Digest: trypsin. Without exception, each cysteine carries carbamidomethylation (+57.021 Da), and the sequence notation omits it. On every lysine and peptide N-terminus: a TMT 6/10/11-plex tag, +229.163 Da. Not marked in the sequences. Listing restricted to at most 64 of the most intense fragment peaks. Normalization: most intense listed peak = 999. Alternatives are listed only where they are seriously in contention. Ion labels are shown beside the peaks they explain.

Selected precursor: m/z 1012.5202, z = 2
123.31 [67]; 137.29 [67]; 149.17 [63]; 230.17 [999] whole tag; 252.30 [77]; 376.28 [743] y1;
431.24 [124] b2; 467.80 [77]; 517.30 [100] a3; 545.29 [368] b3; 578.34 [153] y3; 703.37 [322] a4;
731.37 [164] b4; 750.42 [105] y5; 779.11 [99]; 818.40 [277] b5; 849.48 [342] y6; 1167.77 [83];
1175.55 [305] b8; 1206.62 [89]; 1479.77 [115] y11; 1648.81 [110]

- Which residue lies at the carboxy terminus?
  K, lysine.

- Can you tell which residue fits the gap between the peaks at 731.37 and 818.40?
  The spacing comes out at 87.03. That corresponds to serine (S), residue mass 87.03.

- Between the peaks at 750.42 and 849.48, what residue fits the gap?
  Taking the difference yields 99.06, in agreement with valine (V), residue mass 99.07.

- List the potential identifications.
  1. SNNWSLEDVTASDK 99%

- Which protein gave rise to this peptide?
  Maternal embryonic leucine zipper kinase (MELK, Q14680), residues 352 to 365.

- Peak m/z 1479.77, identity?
  The m/z 1479.77 peak is y11, meaning the last 11 residues (WSLEDVTASDK), charge 1+.

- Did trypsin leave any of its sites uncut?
  No, none.